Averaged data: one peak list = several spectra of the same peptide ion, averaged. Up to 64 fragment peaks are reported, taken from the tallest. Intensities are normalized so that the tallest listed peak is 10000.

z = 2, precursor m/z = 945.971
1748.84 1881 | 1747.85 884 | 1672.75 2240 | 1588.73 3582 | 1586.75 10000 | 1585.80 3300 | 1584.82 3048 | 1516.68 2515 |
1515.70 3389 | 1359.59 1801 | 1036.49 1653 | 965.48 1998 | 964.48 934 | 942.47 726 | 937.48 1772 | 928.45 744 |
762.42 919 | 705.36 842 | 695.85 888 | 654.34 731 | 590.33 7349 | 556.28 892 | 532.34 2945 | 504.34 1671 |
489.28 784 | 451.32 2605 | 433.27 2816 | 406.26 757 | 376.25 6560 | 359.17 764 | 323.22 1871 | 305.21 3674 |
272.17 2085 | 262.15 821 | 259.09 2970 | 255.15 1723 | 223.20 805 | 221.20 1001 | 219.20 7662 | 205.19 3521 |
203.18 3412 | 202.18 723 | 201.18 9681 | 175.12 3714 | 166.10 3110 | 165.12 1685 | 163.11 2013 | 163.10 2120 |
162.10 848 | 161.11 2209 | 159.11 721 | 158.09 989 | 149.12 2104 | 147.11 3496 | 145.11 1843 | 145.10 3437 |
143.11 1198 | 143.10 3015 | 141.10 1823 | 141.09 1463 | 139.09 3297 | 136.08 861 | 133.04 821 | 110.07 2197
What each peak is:
- 175.12: y1
- 262.15: y2
- 489.28: y4
- 590.33: y5
- 705.36: y6
- 1036.49: y9
- 1359.59: y11
- 376.25: b1
- 433.27: b2
- 532.34: b3
- 942.47: b6
- 158.09: y1-NH3
- 359.17: y3-NH3
- 504.34: a3
- 937.48: parent-NH3++
- 133.04: immonium C(cam)
- 136.08: immonium Y
- 305.21: cleaved tag
Likeliest peptide: [iTRAQ8plex]-AGVC[Carbamidomethyl]YSMLDTINSR, confident, 99%
Mods: an iTRAQ 8-plex tag on the N-terminus and carbamidomethylation on C4
Molecular formula: C72[13C]7H131N22[15N]O26S2
Organism: Escherichia coli

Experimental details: Organism(s): Escherichia coli. Method used for fragmentation: HCD.